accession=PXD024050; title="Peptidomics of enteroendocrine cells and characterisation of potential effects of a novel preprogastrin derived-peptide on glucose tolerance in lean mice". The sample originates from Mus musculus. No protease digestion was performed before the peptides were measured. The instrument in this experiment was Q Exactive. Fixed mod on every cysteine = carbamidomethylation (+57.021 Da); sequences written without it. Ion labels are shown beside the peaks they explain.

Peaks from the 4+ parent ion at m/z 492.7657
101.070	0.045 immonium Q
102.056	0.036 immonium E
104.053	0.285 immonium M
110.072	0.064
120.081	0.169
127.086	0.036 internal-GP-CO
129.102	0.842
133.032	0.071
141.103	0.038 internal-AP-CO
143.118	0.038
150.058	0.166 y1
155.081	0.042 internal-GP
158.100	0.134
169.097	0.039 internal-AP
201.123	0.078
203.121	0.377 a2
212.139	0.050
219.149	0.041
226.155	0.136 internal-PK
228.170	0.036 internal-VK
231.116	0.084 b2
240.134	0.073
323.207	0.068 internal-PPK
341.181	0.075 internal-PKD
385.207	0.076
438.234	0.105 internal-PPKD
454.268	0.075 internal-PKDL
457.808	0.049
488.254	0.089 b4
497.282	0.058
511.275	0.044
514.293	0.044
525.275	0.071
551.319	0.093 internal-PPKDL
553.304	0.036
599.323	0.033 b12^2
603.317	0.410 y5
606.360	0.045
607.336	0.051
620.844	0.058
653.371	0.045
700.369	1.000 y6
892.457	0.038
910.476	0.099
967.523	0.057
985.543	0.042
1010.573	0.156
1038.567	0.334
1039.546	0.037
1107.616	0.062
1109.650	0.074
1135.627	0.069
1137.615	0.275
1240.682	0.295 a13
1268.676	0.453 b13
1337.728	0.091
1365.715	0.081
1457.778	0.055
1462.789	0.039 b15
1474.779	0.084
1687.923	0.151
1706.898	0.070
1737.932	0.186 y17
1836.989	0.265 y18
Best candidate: MVKEQKGKGPGGAPPKDLM
Reliability: fairly high
Other contenders: n/a
PTMs: none
Formula: C85H146N24O25S2
Calculated mass: 1967.0332 Da
Explained intensity: 54%
Bond coverage: 8 of 18
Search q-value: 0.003
Species: Mus musculus
Order not fixed by the main ion series: K3-E4, Q5-G12, K16-L18